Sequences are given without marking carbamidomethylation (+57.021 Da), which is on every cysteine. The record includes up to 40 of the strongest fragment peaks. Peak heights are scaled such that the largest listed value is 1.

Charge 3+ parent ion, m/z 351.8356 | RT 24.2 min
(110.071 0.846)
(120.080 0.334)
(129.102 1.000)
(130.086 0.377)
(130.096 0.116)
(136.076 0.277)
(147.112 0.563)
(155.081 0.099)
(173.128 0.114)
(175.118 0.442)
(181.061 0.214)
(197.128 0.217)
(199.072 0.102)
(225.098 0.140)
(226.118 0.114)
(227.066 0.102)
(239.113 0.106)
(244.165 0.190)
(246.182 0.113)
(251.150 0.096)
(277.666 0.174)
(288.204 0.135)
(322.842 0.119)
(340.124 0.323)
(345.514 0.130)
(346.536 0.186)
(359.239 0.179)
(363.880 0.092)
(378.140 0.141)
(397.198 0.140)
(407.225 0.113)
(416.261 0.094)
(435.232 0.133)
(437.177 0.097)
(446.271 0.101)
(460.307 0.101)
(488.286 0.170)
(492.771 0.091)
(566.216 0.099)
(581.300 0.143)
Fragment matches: 175.118: y(1); 288.204: y(2); 359.239: y(3); 488.286: y(4); 225.098: b(2); 340.124: b(3); 437.177: b(4); 566.216: b(5); 110.071: imm H
Possible identities:
* SHDPEEAIR - 99%
Mods: none
Precursor error: -3.5 ppm
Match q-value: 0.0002
Precursor neutral mass: 1052.485 Da
Order not shown by the fragments: S1-H2

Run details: Taxon: Cricetulus griseus. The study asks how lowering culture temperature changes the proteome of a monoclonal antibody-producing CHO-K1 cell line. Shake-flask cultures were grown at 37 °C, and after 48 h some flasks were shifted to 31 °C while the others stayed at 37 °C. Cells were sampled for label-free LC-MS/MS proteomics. Sample conditions: strain: CHO-K1 (monoclonal antibody producing); material: cells; medium: SFM-II; treatment: temperature shift to 31 °C. enzyme=trypsin. Instrument used: Orbitrap Eclipse. Fragmentation used: HCD.